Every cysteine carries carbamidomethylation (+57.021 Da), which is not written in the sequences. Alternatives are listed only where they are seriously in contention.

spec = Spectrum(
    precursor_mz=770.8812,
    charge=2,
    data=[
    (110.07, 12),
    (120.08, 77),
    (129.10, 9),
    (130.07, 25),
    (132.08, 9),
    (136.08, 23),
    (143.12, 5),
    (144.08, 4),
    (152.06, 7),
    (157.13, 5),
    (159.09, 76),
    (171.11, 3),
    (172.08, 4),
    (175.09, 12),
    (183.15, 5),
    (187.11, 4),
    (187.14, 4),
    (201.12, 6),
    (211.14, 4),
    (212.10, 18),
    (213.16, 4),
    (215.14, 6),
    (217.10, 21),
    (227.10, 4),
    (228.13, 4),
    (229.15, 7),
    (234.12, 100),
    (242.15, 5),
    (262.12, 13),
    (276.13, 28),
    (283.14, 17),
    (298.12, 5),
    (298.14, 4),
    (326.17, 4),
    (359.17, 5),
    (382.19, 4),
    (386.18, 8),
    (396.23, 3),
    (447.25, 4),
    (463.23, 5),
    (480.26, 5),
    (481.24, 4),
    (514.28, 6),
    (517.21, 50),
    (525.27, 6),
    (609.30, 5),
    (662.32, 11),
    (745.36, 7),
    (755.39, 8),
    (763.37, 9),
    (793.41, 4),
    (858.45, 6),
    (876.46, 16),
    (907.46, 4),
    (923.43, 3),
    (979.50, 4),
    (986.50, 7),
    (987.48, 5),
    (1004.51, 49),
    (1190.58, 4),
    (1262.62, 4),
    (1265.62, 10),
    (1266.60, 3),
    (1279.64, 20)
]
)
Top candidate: NFPNAIEHTLQWA
Certainty: 40%
Measured neutral mass: 1539.748 Da
Peak identities: 234.12 a2 | 120.08 imm(F) | 159.09 imm(W) | 276.13 y2 | 1279.64 y11 | 212.10 int PN | 283.14 int PNA | 262.12 b2 | 110.07 imm(H) | 662.32 int PNAIEH | 1265.62 b11 | 386.18 y3-H2O | 755.39 y6 | 215.14 int TL | 525.27 int PNAIE | 242.15 int LQ | 359.17 b3 | 480.26 int HTLQ | 979.50 y8-H2O | 481.24 int IEHT | 187.14 int TL-CO | 1262.62 y11-NH3 | 923.43 b8 | 396.23 int PNAI

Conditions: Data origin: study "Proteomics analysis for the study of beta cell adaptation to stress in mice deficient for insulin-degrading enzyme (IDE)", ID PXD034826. Organism: Mus musculus. Proteins were cut into peptides with trypsin. Acquisition was done on timsTOF. Fragment peaks have been charge-reduced to 1+ wherever their charge could be determined.